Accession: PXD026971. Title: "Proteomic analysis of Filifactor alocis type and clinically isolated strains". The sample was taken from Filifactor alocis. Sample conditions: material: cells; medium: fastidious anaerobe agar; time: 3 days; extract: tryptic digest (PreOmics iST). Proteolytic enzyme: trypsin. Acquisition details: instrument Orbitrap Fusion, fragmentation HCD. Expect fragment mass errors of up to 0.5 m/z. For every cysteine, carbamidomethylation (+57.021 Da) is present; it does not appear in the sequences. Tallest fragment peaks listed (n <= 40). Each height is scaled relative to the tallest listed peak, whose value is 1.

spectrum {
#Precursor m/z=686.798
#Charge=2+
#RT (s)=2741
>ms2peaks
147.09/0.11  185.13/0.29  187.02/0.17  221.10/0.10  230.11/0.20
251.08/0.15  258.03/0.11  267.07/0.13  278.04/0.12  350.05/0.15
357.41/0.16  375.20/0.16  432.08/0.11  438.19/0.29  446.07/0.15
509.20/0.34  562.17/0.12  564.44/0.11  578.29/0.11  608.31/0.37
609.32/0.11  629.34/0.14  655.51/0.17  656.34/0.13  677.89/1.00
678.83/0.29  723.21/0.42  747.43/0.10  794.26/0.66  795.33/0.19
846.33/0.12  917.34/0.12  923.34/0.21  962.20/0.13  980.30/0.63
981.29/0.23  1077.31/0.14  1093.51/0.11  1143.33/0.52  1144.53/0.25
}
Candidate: QTYGEADVACMK, 99%
Formula: C56H89N15O21S2
Calculated mass: 1371.5799 Da
Share of listed intensity explained: 67%
Bond coverage: 10 of 11
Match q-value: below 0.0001
Source protein: Amidohydrolase family protein (HMPREF0389_00790, D6GQ15)
Location: 74-85
Labelled peaks: y1 at 147.09, b2 at 230.11, y2 at 278.04, b3-H2O at 375.20, b4-H2O at 432.08, y3 at 438.19, y4 at 509.20, b5-NH3 at 562.17, y5 at 608.31, y5 M+1 at 609.32, prec-H2O(2+) at 677.89, y6 at 723.21, y7 at 794.26, y7 M+1 at 795.33, b8-H2O at 846.33, b9-H2O at 917.34, y8 at 923.34, y9 at 980.30, y9 M+1 at 981.29, b10-H2O at 1077.31, y10 at 1143.33